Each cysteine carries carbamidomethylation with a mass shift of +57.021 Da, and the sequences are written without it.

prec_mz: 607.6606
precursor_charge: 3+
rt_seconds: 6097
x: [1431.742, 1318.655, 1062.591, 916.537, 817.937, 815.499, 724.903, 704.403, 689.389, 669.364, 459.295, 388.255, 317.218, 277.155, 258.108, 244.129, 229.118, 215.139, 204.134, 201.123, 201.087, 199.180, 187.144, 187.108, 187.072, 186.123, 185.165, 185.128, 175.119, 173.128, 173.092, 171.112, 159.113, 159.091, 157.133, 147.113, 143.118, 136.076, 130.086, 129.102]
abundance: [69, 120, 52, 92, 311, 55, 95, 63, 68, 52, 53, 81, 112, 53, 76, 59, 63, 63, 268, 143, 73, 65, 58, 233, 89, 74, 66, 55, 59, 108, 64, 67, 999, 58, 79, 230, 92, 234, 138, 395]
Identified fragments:
159.113 y(3)++
129.102 y(1)-H2O
817.937 y(16)++
204.134 y(2)
136.076 immonium Y
187.108 b(2)
147.113 y(1)
130.086 y(1)-NH3
317.218 y(3)
724.903 y(14)++
143.118 LG-CO internal
187.072 GE internal
388.255 y(4)
157.133 AL-CO internal
258.108 GEA internal
186.123 y(2)-H2O
201.087 EA internal
689.389 y(13)++
171.112 LG internal
173.092 EA-CO internal
244.129 b(3)
185.128 AL internal
277.155 YI internal
459.295 y(5)
Best match: SVGEAMALGRNYIAALGK (99%)
Mods: none | Chemical formula: C79H133N23O24S

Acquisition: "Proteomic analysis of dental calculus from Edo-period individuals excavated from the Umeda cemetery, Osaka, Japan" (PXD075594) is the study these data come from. The digestion used trypsin. Precursors were fragmented using HCD; instrument: Q Exactive Plus.